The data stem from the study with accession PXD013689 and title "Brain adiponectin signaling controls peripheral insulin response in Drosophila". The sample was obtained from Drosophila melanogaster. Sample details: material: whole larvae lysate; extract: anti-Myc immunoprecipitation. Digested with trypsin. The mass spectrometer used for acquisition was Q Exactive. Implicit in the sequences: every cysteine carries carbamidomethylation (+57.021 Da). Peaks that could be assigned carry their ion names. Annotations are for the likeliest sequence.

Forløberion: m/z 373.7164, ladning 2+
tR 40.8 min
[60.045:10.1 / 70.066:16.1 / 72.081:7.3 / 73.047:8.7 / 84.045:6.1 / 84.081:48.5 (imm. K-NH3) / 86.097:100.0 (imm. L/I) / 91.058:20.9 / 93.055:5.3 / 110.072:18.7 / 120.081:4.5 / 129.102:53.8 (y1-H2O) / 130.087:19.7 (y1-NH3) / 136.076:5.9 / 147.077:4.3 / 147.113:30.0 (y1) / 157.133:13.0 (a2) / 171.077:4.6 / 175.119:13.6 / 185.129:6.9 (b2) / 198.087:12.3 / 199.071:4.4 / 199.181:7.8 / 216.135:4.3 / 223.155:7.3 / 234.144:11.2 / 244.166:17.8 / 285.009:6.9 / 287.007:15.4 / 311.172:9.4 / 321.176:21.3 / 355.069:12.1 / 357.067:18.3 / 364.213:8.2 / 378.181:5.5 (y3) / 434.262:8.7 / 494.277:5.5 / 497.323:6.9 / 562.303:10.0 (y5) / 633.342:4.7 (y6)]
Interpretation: LAALCAK (secure, 98%)
Modifications: only the fixed ones; Chemical formula: C32H59N9O9S; Calculated monoisotopic mass: 745.4156 Da; Share of listed intensity explained: 49%; Neutral mass: 745.418 Da